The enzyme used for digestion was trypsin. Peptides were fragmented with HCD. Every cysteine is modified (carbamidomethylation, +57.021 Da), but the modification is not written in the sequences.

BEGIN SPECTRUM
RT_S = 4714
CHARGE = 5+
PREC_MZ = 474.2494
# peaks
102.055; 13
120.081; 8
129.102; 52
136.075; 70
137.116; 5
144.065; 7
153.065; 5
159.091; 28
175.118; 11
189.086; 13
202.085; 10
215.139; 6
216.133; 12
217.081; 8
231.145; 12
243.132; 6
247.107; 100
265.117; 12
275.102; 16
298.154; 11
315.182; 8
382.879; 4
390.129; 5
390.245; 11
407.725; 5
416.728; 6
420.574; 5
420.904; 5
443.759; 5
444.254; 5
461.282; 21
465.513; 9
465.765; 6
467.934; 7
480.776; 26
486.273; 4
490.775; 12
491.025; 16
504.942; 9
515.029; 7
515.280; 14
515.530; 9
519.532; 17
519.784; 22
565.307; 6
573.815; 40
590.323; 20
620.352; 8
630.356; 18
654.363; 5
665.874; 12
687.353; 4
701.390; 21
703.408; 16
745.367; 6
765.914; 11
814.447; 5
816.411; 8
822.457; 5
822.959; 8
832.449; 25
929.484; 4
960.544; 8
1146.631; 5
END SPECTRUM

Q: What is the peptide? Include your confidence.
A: EYDTSKIEAAIWKEIEASKR (0.99)

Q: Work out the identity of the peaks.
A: 136.075 is imm(Y) | 573.815 is y9++ | 159.091 is imm(W) | 480.776 is y8++ | 832.449 is y7 | 461.282 is y4 | 701.390 is y12++ | 590.323 is y5 | 630.356 is y10++ | 275.102 is b2-H2O | 703.408 is y6 | 102.055 is a1 | 189.086 is int TS | 665.874 is y11++ | 265.117 is a2 | 231.145 is y4++ | 216.133 is int SK | 390.245 is y3 | 175.118 is y1 | 765.914 is y13++ | 960.544 is y8 | 315.182 is int WK | 822.959 is y14++ isotope | 217.081 is int DT | 620.352 is y16+++ | 467.934 is y12+++ | 215.139 is int IE-CO | 565.307 is y9-NH3++ | 243.132 is int IE | 416.728 is y7++ | 822.457 is y14++ | 420.904 is y10+++ isotope | 1146.631 is y9 | 814.447 is y7-H2O | 420.574 is y10+++ | 407.725 is y7-H2O++ | 390.129 is b3-H2O | 444.254 is y11+++ | 382.879 is y9+++

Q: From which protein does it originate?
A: Large ribosomal subunit protein bL19m (MRPL19, P49406), residues 272 to 291.